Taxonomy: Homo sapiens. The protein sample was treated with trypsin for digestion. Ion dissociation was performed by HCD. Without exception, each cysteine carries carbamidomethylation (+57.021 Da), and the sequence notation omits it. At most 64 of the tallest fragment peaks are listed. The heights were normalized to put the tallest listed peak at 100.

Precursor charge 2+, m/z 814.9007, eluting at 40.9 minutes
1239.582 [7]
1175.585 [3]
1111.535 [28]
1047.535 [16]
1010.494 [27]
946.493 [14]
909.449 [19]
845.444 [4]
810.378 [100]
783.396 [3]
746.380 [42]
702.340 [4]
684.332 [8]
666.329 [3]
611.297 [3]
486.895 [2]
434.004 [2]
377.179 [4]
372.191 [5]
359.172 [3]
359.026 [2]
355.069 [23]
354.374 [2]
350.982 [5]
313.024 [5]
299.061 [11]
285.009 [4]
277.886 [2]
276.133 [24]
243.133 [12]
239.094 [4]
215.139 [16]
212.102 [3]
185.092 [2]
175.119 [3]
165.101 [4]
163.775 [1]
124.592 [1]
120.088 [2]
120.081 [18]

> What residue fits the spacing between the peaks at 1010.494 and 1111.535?
It works out to 101.041, which fits threonine (T) (residue mass 101.048).

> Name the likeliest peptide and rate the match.
#1 EIFQTTVPYM[+15.9949]VER (confident)

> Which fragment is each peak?
  120.081 imm(F)
  175.119 y_1
  215.139 a_2
  243.133 b_2
  276.133 internal-FQ
  359.172 internal-FQT-H2O
  372.191 b_3-H2O
  377.179 internal-FQT
  611.297 y_10-H2O++
  702.340 b_6-H2O
  746.380 y_6-CH4SO
  810.378 y_6
  845.444 y_7-CH4SO
  909.449 y_7
  946.493 y_8-CH4SO
  1010.494 y_8
  1111.535 y_9
  1239.582 y_10

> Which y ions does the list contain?
y1, y6, y7, y8, y9 and y10.

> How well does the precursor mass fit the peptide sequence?
With a calculated m/z of 814.9031, the error comes to -2.9 ppm.

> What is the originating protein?
Transformation/transcription domain-associated protein (TRRAP, Q9Y4A5), residues 649 to 661.

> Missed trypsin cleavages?
The peptide contains none.